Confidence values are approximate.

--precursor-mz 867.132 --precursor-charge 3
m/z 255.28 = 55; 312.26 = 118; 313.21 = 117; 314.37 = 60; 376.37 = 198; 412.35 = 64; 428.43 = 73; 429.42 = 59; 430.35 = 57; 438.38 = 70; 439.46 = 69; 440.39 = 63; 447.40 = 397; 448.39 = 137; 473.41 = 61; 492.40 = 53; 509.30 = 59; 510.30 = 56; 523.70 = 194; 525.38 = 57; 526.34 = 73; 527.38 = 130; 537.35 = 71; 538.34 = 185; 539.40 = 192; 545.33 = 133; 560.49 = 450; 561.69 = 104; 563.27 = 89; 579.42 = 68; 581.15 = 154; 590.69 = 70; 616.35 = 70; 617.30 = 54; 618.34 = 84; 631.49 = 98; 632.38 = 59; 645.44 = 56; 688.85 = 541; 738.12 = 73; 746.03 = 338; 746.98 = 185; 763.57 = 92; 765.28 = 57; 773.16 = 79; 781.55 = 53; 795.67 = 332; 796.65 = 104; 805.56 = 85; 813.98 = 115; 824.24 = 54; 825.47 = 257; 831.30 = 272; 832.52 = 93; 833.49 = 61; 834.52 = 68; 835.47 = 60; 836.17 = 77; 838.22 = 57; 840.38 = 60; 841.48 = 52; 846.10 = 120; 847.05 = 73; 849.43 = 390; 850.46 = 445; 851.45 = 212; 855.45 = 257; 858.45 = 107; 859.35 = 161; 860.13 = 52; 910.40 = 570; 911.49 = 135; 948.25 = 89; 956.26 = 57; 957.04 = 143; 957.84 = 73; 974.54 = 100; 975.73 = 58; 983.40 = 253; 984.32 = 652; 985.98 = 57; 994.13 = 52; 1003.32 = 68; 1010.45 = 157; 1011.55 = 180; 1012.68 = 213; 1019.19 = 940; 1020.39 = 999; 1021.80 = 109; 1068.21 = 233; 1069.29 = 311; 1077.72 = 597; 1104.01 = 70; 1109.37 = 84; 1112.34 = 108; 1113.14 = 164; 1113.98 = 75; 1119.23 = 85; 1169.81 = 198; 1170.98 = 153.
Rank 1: TC(cam)TTVAFTQVNSEDK(tmt)GALAK(tmt)
Posterior probability: 0.99
Alternatives: none
Share of listed intensity explained: 39%; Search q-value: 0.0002; Protein: Large ribosomal subunit protein eL8 (Rpl7a, P12970); Taxon: Mus musculus; Measured neutral mass: 2598.374 Da; Residues whose order the peaks leave open: T1-C2, T4-V5, A6-F7, T8-Q9, N11-E13, K15-G16
Assignments: 1020.39 is b(17)++, 1019.19 is y(15)++, 910.40 is y(13)++, 688.85 is y(5) or y(9)++, 560.49 is y(3), 447.40 is y(2), 746.03 is y(10)++, 795.67 is y(11)++, 1169.81 is y(18)++, 376.37 is y(1), 523.70 is y(6)++, 1011.55 is b(17)-H2O++, 1010.45 is b(9), 581.15 is y(7)++, 448.39 is y(2) 13C, 545.33 is b(5)-H2O, 631.49 is y(4), 563.27 is b(5), 1119.23 is y(17)++, 616.35 is b(6)-H2O, 781.55 is b(7)

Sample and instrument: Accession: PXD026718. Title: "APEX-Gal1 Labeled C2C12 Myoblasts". The sample under study is from Mus musculus. Recorded for this sample: strain: C2C12; material: myoblast cells; treatment: APEX-galectin-1 proximity labeling; extract: streptavidin enrichment of biotinylated proteins. Digestion of the proteins employed trypsin. Spectra from Orbitrap Fusion, fragmentation method CID. MS2 resolution: low (0.5 m/z tolerance).